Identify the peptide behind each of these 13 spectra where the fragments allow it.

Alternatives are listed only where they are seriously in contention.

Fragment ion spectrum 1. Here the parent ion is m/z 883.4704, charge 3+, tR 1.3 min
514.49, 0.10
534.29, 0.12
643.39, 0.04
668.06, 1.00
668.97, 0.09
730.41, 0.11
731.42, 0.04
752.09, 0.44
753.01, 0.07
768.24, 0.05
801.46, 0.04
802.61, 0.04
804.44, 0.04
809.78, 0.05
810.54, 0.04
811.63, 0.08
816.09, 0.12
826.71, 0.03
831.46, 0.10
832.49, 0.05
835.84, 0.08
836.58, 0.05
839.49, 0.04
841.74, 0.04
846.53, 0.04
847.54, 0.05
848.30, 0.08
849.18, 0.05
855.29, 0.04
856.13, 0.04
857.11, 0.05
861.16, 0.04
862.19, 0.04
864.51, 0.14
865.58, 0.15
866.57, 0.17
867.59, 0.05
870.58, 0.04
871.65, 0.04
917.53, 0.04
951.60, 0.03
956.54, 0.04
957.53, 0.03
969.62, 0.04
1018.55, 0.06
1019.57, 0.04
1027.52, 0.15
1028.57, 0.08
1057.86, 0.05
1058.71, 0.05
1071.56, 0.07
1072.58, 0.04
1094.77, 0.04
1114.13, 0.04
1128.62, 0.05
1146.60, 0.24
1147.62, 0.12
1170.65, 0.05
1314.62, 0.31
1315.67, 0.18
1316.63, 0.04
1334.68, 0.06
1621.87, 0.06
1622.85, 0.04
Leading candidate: LAYLSQQLTQPAPPLPVTPVPDM[Oxidation]R
Confidence in the match: good
Other possibilities: -
Modified residues: oxidation on M23
Mass error: -5.7 ppm
Explained intensity: 66%
Observed mass: 2647.389 Da
Assignments: 514.49 = y9++, 534.29 = y4, 668.06 = y12++, 730.41 = y6, 731.42 = y6 isotope, 752.09 = y14++, 804.44 = b7, 811.63 = b15++, 816.09 = y15++, 831.46 = y7, 832.49 = y7 isotope, 866.57 = y16++, 917.53 = b8, 1018.55 = b9, 1019.57 = b9 isotope, 1027.52 = y9, 1028.57 = y9 isotope, 1094.77 = y20++, 1128.62 = b10-H2O, 1146.60 = b10, 1147.62 = b10 isotope, 1314.62 = b12, 1315.67 = b12 isotope, 1334.68 = y12, 1621.87 = b15, 1622.85 = b15 isotope

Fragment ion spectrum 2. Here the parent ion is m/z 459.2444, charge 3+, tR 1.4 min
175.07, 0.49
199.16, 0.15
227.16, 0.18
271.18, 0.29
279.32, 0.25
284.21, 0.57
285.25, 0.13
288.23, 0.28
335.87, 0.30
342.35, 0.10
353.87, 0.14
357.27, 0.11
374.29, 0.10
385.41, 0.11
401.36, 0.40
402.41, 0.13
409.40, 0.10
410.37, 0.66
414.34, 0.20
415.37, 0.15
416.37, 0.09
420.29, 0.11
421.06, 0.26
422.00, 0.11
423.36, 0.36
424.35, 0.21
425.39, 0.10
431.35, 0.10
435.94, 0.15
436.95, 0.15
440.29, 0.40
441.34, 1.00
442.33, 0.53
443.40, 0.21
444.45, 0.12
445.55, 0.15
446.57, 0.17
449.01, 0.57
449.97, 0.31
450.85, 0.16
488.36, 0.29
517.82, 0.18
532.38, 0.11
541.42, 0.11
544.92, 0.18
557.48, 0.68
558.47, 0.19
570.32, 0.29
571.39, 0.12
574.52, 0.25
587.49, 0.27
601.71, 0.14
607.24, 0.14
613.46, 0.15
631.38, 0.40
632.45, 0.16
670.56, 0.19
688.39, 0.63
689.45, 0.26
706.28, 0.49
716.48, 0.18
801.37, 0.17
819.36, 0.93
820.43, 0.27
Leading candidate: DSGSEMVLVGLLR
Confidence in the match: firm
Other possibilities: -
Modified residues: none
Mass error: -4.6 ppm
Explained intensity: 43%
Observed mass: 1374.711 Da
Assignments: 175.07 = y1 or a2, 271.18 = y2-NH3, 279.32 = y5++, 288.23 = y2, 335.87 = y6++, 353.87 = b7++, 385.41 = y7++, 401.36 = y3, 402.41 = y3 isotope, 410.37 = b8++, 440.29 = y4-H2O, 488.36 = b10++, 544.92 = b11++, 557.48 = y5, 558.47 = y5 isotope, 587.49 = y11++, 607.24 = b6, 670.56 = y6, 706.28 = b7, 801.37 = b8-H2O, 819.36 = b8, 820.43 = b8 isotope

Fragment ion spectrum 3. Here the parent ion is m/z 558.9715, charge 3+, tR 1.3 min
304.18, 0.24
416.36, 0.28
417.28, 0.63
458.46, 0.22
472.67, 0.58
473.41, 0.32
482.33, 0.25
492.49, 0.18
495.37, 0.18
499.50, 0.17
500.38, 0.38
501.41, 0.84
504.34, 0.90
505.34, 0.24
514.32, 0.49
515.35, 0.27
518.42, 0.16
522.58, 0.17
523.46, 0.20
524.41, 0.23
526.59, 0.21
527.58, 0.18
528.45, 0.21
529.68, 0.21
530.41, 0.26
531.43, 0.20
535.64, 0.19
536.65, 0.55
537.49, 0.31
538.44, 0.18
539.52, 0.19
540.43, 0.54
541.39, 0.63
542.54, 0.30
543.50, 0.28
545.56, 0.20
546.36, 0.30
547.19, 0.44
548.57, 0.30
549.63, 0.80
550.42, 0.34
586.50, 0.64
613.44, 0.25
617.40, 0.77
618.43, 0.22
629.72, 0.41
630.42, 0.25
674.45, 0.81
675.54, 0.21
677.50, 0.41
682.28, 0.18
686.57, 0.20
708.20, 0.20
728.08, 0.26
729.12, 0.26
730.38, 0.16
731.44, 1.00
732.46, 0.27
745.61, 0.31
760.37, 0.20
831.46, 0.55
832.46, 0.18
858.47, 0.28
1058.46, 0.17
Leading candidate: LADYPTVAIGGISLER
Confidence in the match: firm
Other possibilities: -
Modified residues: none
Mass error: -3.7 ppm
Explained intensity: 44%
Observed mass: 1673.893 Da
Assignments: 304.18 = y2, 416.36 = b8++, 417.28 = y3, 458.46 = y9++, 472.67 = b9++, 492.49 = b10-H2O++, 501.41 = b10++, 504.34 = y4, 505.34 = y4 isotope, 586.50 = b12++, 617.40 = y5, 618.43 = y5 isotope, 629.72 = b13++, 674.45 = y6, 675.54 = y6 isotope, 677.50 = b14-H2O++, 686.57 = b14++, 731.44 = y7, 760.37 = b7, 831.46 = b8, 832.46 = b8 isotope

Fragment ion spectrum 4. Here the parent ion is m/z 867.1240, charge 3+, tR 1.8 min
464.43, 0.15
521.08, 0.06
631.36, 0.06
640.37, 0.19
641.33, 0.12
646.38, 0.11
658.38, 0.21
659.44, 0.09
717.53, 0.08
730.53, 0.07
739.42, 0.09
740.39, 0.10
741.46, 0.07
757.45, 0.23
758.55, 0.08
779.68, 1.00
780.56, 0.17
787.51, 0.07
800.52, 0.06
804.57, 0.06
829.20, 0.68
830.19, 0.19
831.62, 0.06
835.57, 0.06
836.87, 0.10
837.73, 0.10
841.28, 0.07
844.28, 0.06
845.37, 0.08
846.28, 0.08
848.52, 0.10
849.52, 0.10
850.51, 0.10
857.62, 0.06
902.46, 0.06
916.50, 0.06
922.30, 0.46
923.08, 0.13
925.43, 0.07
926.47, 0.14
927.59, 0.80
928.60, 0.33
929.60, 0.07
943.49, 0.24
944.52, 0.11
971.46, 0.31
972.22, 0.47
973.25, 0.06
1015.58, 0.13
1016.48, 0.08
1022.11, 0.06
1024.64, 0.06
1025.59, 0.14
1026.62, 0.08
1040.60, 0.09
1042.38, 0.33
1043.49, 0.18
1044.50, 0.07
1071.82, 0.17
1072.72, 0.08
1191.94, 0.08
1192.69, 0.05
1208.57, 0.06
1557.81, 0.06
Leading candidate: DDNITVVWVPGAYELPLVTDALAK
Confidence in the match: good
Other possibilities: -
Modified residues: none
Mass error: -3.1 ppm
Explained intensity: 66%
Observed mass: 2598.350 Da
Assignments: 464.43 = y9++, 521.08 = y10++, 640.37 = b6-H2O, 658.38 = b6, 659.44 = b6 isotope, 717.53 = y7, 739.42 = b7-H2O, 740.39 = b7-NH3, 757.45 = b7, 758.55 = b7 isotope, 779.68 = y15++, 829.20 = y16++, 836.87 = b15++, 922.30 = y17++, 925.43 = b8-H2O, 926.47 = b8-NH3, 927.59 = y9, 928.60 = y9 isotope, 943.49 = b8, 944.52 = b8 isotope, 971.46 = y18++, 1024.64 = b9-H2O, 1025.59 = b9-NH3, 1026.62 = b9-NH3 isotope, 1040.60 = y10, 1042.38 = b19++, 1071.82 = y20++, 1191.94 = b22++, 1557.81 = y15

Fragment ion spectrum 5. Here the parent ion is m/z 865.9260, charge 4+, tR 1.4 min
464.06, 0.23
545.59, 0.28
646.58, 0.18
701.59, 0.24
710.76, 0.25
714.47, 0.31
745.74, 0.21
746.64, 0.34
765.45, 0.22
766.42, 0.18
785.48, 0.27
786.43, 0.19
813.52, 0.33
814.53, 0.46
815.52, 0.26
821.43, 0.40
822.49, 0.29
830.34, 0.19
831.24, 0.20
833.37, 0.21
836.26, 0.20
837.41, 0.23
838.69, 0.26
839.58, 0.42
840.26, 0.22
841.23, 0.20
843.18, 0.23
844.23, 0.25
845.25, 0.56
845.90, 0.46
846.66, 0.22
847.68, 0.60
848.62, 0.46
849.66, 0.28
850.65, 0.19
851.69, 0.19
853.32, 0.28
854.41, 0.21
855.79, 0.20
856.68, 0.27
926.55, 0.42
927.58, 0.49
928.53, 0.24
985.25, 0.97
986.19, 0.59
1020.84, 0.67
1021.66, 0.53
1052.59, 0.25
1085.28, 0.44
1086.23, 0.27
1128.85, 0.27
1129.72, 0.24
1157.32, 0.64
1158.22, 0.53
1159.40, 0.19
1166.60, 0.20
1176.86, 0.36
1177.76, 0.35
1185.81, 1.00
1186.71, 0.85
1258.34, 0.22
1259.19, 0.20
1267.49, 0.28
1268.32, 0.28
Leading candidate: AANKFPAIIYGGSEAPVAIELDHDQVM[Oxidation]NM[Oxidation]QAK
Confidence in the match: good
Other possibilities: -
Modified residues: oxidation on M27 and oxidation on M29
Mass error: -1.6 ppm
Explained intensity: 12%
Observed mass: 3459.675 Da
Assignments: 464.06 = b9++, 545.59 = b10++, 813.52 = b8, 844.23 = b17++, 845.90 = y23+++, 853.32 = y7, 926.55 = b9, 1268.32 = y23++

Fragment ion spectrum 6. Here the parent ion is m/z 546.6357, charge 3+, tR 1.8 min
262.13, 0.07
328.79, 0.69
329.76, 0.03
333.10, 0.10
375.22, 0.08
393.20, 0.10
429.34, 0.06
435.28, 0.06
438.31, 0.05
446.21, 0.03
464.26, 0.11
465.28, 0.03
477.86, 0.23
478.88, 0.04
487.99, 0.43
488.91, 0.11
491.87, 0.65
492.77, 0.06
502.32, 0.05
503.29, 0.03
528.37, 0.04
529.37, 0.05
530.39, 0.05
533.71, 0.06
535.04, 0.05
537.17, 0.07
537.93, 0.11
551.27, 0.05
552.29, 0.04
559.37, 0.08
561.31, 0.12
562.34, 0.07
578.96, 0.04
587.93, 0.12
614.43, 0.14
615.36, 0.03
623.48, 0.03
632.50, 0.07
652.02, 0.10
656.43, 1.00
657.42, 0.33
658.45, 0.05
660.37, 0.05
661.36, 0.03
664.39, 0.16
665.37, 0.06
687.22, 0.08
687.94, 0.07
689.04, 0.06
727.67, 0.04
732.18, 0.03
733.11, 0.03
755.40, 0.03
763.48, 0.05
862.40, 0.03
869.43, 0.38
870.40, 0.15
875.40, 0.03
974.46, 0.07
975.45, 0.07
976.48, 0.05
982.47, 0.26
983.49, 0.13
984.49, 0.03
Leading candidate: DPLNALMNIPAILSR
Confidence in the match: firm
Other possibilities: -
Modified residues: none
Mass error: -7.2 ppm
Explained intensity: 51%
Observed mass: 1636.885 Da
Assignments: 262.13 = y2, 328.79 = y6++, 375.22 = y3, 435.28 = b8++, 491.87 = b9++, 559.37 = y5, 656.43 = y6, 657.42 = y6 isotope, 755.40 = b7, 869.43 = b8, 870.40 = b8 isotope, 982.47 = b9, 983.49 = b9 isotope

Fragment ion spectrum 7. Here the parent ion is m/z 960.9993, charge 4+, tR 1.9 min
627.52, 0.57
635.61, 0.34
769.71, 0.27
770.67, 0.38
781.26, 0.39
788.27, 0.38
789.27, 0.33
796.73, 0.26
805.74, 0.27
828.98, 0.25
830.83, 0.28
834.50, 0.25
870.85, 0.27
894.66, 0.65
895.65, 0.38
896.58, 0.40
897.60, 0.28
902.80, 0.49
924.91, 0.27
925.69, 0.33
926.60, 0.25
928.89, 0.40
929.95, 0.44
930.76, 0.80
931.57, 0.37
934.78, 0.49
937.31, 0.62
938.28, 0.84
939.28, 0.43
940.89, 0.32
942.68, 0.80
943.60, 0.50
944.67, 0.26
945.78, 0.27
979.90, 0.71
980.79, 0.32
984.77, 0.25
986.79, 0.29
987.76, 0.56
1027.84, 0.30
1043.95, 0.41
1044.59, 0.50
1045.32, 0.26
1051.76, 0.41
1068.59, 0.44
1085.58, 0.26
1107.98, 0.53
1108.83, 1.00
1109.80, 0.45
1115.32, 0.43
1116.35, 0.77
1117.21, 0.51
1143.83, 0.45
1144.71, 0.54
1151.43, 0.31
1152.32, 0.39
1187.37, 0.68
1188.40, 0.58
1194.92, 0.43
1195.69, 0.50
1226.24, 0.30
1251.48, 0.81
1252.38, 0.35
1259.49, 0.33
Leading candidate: VSALHDQYGINAAQSAQEVAQVADIVFGAVKPGIM[Oxidation]VK
Confidence in the match: good
Other possibilities: -
Modified residues: oxidation on M35
Mass error: -5.2 ppm
Explained intensity: 22%
Observed mass: 3839.968 Da
Assignments: 788.27 = y7, 830.83 = y16++, 834.50 = y24+++, 929.95 = y18++, 942.68 = b18++, 979.90 = y19++, 1027.84 = b20++, 1043.95 = y20++, 1107.98 = y21++, 1143.83 = y22++, 1187.37 = y23++, 1251.48 = y24++

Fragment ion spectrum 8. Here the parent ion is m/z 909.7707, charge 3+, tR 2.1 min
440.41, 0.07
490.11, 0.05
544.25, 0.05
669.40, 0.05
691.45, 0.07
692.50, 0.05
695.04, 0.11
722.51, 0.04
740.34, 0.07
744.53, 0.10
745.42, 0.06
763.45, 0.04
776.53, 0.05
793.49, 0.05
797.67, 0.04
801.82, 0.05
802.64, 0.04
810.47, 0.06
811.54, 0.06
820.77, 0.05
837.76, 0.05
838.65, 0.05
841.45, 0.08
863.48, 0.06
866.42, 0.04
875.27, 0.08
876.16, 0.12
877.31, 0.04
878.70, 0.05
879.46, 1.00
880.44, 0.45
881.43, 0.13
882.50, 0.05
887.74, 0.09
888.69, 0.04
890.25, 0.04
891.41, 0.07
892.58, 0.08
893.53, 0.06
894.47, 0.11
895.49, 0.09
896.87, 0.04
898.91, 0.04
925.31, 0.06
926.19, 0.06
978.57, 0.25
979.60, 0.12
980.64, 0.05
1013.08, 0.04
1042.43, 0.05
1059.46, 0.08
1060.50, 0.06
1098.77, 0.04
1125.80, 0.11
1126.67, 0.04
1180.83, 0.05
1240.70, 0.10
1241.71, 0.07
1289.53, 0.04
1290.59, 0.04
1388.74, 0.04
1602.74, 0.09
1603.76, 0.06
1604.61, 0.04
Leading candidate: TSFADFATAFTEVVDFVPYEETLK
Confidence in the match: good
Other possibilities: -
Modified residues: none
Mass error: -3.7 ppm
Explained intensity: 58%
Observed mass: 2726.290 Da
Assignments: 440.41 = y7++, 669.40 = b6, 695.04 = b13++, 740.34 = b7, 744.53 = b14++, 841.45 = b8, 866.42 = b16-H2O++, 875.27 = b16++, 879.46 = y7, 880.44 = y7 isotope, 894.47 = b9-H2O, 978.57 = y8, 979.60 = y8 isotope, 1059.46 = b10, 1060.50 = b10 isotope, 1125.80 = y9, 1126.67 = y9 isotope, 1240.70 = y10, 1241.71 = y10 isotope, 1289.53 = b12, 1388.74 = b13, 1602.74 = b15, 1603.76 = b15 isotope

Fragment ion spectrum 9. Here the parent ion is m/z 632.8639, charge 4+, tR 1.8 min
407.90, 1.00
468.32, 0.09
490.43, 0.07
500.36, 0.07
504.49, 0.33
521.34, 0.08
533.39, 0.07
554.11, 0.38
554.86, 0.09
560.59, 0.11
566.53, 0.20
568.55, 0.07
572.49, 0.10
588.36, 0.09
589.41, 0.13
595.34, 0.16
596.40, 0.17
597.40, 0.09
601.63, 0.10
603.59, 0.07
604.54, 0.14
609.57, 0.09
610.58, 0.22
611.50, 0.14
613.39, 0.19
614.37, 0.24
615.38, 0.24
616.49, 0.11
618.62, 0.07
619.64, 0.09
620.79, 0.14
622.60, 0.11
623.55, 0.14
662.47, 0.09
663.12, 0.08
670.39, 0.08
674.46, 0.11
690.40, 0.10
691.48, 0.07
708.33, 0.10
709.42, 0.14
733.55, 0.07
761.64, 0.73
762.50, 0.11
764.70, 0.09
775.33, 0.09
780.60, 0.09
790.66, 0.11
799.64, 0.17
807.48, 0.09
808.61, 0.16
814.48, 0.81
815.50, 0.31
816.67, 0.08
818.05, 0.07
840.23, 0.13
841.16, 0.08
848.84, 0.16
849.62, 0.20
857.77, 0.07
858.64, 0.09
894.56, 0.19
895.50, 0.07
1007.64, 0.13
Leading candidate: AGLLLQLANLPTPPESVPINMLVK
Confidence in the match: firm
Other possibilities: -
Modified residues: none
Mass error: -7.2 ppm
Explained intensity: 44%
Observed mass: 2527.426 Da
Assignments: 407.90 = y7++, 468.32 = b5, 490.43 = y4, 504.49 = b10++, 596.40 = b6, 597.40 = b6 isotope, 603.59 = b12++, 662.47 = y12++, 709.42 = b7, 761.64 = y14++, 780.60 = b8, 808.61 = b16++, 814.48 = y7, 815.50 = y7 isotope, 818.05 = y15++, 894.56 = b9, 1007.64 = b10

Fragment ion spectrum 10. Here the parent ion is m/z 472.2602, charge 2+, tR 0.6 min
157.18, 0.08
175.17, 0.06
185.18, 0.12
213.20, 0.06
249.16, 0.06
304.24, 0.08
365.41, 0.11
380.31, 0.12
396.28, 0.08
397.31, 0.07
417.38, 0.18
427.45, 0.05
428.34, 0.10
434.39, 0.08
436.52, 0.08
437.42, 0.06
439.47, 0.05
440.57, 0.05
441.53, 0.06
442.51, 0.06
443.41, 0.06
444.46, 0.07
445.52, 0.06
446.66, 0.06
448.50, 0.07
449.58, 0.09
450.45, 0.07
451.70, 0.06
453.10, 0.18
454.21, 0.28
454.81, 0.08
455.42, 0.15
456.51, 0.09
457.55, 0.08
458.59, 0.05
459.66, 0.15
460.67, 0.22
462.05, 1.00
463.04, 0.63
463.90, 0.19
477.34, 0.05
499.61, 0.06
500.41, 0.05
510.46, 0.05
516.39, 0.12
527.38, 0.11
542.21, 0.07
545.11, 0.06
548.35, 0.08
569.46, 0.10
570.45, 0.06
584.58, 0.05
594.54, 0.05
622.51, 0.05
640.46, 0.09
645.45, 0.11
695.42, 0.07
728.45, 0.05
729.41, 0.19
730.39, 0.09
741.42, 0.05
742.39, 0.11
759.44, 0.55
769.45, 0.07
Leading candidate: AINEVLER
Confidence in the match: firm
Other possibilities: -
Modified residues: none
Mass error: -8.0 ppm
Explained intensity: 23%
Observed mass: 942.506 Da
Assignments: 175.17 = y1, 185.18 = b2, 304.24 = y2, 380.31 = y6++, 417.38 = y3, 428.34 = b4, 516.39 = y4, 527.38 = b5, 622.51 = b6-H2O, 640.46 = b6, 645.45 = y5, 759.44 = y6, 769.45 = b7

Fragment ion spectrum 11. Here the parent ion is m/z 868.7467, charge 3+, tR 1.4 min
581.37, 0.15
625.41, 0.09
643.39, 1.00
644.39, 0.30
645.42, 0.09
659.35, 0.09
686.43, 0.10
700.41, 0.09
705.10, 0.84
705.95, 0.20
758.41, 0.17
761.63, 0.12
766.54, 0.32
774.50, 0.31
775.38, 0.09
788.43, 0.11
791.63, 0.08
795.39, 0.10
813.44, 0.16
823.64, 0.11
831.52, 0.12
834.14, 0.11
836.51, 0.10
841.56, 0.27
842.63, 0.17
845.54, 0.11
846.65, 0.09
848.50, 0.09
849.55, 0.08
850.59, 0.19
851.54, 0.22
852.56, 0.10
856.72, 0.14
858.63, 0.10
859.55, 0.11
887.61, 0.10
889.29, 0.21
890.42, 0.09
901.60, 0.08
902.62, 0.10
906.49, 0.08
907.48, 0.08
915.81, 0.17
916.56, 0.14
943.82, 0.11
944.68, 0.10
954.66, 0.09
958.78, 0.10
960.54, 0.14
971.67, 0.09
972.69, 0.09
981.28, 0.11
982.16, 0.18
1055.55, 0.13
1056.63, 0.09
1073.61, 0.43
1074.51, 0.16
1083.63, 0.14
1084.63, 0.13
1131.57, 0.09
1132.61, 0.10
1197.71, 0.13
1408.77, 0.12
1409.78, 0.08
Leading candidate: [Acetyl]-TTDVTGTIELPEGVEM[Oxidation]VMPGDNIK
Confidence in the match: fair
Other possibilities: [Acetyl]-TTDVTGTIELPEGVEMVM[Oxidation]PGDNIK - speculative
Localization is not certain.
Observed mass: 2603.218 Da
Assignments, assuming the first: 643.39 = y6, 644.39 = y6 isotope, 700.41 = b7-H2O, 766.54 = y14++, 774.50 = y7, 775.38 = y7 isotope, 813.44 = b8-H2O, 831.52 = b8, 887.61 = y16++, 960.54 = b9, 1055.55 = b10-H2O, 1056.63 = b10-H2O isotope, 1073.61 = b10 or y20++, 1131.57 = y10-H2O, 1132.61 = y10-NH3

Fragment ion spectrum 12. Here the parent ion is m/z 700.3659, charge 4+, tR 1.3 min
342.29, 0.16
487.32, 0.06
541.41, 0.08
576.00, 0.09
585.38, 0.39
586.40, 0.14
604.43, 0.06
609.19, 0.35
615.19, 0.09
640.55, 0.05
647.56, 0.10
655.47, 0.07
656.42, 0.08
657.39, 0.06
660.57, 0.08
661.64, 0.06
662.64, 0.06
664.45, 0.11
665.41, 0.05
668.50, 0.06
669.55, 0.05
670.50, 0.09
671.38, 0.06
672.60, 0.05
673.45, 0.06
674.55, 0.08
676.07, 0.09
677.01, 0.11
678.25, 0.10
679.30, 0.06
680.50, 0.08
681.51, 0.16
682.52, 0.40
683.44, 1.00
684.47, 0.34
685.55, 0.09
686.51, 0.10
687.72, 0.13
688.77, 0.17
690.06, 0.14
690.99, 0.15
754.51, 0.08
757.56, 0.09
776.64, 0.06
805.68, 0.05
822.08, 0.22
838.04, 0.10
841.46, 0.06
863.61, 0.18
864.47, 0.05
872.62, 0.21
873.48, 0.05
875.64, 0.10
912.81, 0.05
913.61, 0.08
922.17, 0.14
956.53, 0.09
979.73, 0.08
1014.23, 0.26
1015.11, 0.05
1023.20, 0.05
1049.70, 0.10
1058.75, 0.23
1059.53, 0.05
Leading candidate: HAFQQLPELHAQLETVDSAPVQALR
Confidence in the match: firm
Other possibilities: -
Modified residues: none
Mass error: -5.9 ppm
Explained intensity: 50%
Observed mass: 2797.434 Da
Assignments: 342.29 = y6++ or y3-NH3, 487.32 = y4, 615.19 = b16+++, 682.52 = b18+++, 683.44 = y6, 684.47 = y6 isotope, 754.51 = y7, 757.56 = b13++, 822.08 = b14++, 838.04 = b23+++, 841.46 = y8, 863.61 = b15-H2O++, 872.62 = b15++, 875.64 = b24+++, 922.17 = b16++, 956.53 = y9, 979.73 = b17++, 1014.23 = b18-H2O++, 1023.20 = b18++, 1049.70 = b19-H2O++, 1058.75 = b19++

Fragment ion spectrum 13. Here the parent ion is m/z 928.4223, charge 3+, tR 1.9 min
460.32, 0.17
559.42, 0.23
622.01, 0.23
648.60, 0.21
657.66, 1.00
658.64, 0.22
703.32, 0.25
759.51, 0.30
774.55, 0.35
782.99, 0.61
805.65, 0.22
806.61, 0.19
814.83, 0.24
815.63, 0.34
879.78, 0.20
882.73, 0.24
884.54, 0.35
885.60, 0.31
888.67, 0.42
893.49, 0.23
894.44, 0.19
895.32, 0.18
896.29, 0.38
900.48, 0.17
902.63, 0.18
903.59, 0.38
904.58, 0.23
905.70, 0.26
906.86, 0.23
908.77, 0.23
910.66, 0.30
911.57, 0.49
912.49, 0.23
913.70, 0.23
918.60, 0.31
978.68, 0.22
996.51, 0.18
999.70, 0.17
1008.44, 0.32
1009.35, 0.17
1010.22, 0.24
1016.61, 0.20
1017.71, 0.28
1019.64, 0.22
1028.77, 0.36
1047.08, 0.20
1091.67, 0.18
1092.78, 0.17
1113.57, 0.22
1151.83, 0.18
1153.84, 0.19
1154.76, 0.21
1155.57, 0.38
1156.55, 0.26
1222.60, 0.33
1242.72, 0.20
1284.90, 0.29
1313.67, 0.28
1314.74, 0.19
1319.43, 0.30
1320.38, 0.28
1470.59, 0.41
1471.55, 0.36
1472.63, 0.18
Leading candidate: SEEEMC[Carbamidomethyl]ELFSDIPEALENTVEIAK
Confidence in the match: firm
Other possibilities: -
Modified residues: carbamidomethylation on C6
Mass error: -4.1 ppm
Explained intensity: 33%
Observed mass: 2782.245 Da
Assignments: 460.32 = y4, 559.42 = y5, 648.60 = y12-H2O++, 657.66 = y12++, 774.55 = y7, 884.54 = b15++, 888.67 = y16++, 903.59 = y8, 904.58 = y8 isotope, 996.51 = b17-H2O++, 1008.44 = b8, 1009.35 = b8 isotope, 1016.61 = y9, 1313.67 = y12, 1314.74 = y12 isotope, 1319.43 = b23++, 1470.59 = b12, 1471.55 = b12 isotope

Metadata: Cells pelleted and boiled in SDS buffer; SDS-PAGE with six gel slices per lane; TCEP reduction, iodoacetamide alkylation, trypsin digestion; label-free HPLC-ESI-MS/MS on an LTQ Orbitrap Velos Pro. Cleavage enzyme: trypsin. Tandem mass spectra were obtained on LTQ Orbitrap Velos. Low-resolution MS/MS; allow 0.5 m/z on fragment masses.